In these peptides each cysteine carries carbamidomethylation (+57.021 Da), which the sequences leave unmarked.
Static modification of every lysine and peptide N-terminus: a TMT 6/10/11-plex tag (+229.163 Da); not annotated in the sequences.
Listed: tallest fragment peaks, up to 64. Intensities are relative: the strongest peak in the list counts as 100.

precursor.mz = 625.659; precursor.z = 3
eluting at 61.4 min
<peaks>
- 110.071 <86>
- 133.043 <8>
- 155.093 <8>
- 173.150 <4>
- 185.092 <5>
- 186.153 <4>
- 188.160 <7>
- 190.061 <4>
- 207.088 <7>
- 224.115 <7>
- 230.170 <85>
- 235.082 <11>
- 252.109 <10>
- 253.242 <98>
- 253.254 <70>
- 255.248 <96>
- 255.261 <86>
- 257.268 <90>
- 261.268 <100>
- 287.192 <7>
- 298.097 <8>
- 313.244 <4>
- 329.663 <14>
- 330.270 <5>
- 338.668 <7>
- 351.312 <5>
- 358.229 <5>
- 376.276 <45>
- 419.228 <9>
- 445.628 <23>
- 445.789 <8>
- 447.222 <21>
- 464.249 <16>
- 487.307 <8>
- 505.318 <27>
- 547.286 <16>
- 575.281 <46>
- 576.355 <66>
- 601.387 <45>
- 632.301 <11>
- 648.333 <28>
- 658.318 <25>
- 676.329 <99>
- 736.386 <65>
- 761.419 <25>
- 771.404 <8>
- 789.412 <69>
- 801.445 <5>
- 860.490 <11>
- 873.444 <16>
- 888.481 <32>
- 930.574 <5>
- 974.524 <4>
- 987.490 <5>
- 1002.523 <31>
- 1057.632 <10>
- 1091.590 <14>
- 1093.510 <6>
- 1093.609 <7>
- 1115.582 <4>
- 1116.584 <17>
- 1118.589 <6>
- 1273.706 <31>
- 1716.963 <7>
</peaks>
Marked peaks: 376.276 (y_1), 505.318 (y_2), 576.355 (y_3), 736.386 (y_4), 873.444 (y_5), 987.490 (y_6), 287.192 (b_1), 447.222 (b_2), 575.281 (b_3), 676.329 (b_4), 789.412 (b_5), 888.481 (b_6), 1002.523 (b_7), 487.307 (y_2-H2O), 658.318 (b_4-H2O), 771.404 (b_5-H2O), 419.228 (a_2), 547.286 (a_3), 648.333 (a_4), 761.419 (a_5), 860.490 (a_6), 974.524 (a_7), 110.071 (Imm-H), 133.043 (Imm-C(cam)), 230.170 (tag ion)
Likeliest peptide: GCQTLVNHCAEK
How sure: almost certain
Other candidates: none
Modified residues: only the fixed ones
Chemical formula: C72[13C]8H133N21[15N]2O24S2
Share of listed intensity explained: 49%
Cleavages seen: 11 of 11
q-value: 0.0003
Protein: Uncharacterized protein (MGAL_10B058600, A0A8B6F3H4)

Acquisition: Organism: Mytilus galloprovincialis. Experimental condition: material: oocytes; multiplexed conditions: seawater control, DMSO 1.5 M, ethylene glycol 1.5 M, each cryoprotectant with flash freezing or monitored slow freezing; fraction: 4. Proteins were proteolysed with trypsin. The peptides were measured on LTQ Orbitrap Elite.